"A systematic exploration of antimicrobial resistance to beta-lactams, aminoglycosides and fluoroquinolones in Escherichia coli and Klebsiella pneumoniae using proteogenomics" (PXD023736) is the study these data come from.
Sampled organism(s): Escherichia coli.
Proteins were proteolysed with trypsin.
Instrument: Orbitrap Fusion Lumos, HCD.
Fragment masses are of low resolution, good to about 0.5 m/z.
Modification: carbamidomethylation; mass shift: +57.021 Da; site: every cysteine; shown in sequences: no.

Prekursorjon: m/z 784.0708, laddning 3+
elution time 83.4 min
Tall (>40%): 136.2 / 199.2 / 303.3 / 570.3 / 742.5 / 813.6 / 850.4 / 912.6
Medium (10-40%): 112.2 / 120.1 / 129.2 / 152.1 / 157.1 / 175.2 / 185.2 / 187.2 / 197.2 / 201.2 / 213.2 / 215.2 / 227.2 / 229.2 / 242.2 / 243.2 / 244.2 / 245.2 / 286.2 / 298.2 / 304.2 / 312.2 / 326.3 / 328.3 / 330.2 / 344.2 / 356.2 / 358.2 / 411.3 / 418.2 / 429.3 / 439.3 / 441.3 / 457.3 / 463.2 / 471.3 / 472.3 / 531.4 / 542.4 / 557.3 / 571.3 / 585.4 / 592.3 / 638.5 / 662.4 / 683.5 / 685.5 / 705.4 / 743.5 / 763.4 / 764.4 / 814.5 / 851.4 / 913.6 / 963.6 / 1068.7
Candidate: LLEDVILPSYDELSTMLDQR
Reliability: high, 99%
PTMs: none | Elemental formula: C103H168N24O36S | Calculated monoisotopic mass: 2349.1774 Da | Mass error: +5.6 ppm | Matched intensity: 44% | Bonds covered: 13 of 19 | Taxon: Escherichia coli | Neutral mass: 2349.191 Da
Ion assignments:
136.2 immonium Y
152.1 y2(2+)
175.2 y1
199.2 a2
227.2 b2
286.2 y2-17
303.3 y2
328.3 a3
356.2 b3
418.2 y3
471.3 b4
531.4 y4
542.4 a5
570.3 b5
571.3 b5+i
662.4 y5
683.5 b6
763.4 y6
764.4 y6+i
850.4 y7
851.4 y7+i
963.6 y8